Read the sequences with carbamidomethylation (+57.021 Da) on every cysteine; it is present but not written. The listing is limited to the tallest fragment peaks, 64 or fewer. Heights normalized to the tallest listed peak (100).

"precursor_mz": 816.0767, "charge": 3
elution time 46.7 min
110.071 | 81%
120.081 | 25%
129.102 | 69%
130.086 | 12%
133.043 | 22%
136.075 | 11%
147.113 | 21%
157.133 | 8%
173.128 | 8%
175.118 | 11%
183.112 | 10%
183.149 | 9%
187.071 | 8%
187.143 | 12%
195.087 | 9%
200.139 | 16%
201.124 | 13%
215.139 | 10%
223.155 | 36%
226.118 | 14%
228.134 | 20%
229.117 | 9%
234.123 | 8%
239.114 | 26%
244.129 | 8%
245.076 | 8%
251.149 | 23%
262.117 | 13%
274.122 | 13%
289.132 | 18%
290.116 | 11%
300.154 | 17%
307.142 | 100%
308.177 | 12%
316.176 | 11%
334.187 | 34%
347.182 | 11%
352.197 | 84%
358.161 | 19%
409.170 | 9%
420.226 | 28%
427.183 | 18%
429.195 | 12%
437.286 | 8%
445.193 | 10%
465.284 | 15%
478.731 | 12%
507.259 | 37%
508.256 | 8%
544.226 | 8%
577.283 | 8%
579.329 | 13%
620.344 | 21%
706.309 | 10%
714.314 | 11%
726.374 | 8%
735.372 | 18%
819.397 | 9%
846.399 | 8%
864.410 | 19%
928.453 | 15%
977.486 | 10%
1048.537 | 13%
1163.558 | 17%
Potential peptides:
- ITHINFSDKNIDAIEDLSLCK (0.99)
PTMs: only the fixed ones
Precursor mass error: -5.2 ppm
Explained intensity: 85%
Backbone bonds with an ion: 15 of 20
Residues whose order the peaks leave open: I1-T2, F6-D8, K9-I11
Annotation: 110.07 (imm. H), 120.08 (imm. F), 129.10 (y1-H2O), 130.09 (y1-NH3), 133.04 (imm. C(cam)), 147.11 (y1), 173.13 (int LS-CO), 183.11 (int LS-H2O), 187.07 (int DA), 187.14 (a2), 200.14 (int IN-CO), 201.12 (int LS), 215.14 (b2), 223.16 (int HI-CO), 228.13 (int IN), 229.12 (int ID), 234.12 (int NF-CO), 239.11 (int TH), 244.13 (int DK), 245.08 (int ED), 251.15 (int HI), 262.12 (int NF), 274.12 (int LC), 289.13 (y2-H2O), 290.12 (y2-NH3), 300.15 (int IDA), 307.14 (y2), 334.19 (b3-H2O), 352.20 (b3), 358.16 (int IED), 420.23 (y3), 429.20 (int DAIE), 437.29 (a4), 445.19 (int EDLS), 465.28 (b4), 507.26 (y4), 577.28 (b10-NH3 2+), 579.33 (b5), 620.34 (y5), 726.37 (b13-H2O 2+), 735.37 (y6), 846.40 (y7-H2O), 864.41 (y7), 928.45 (b8), 977.49 (y8), 1048.54 (y9), 1163.56 (y10)

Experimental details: Sample details: run type: standard. Peptides were fragmented with HCD. Material: synthetic peptides.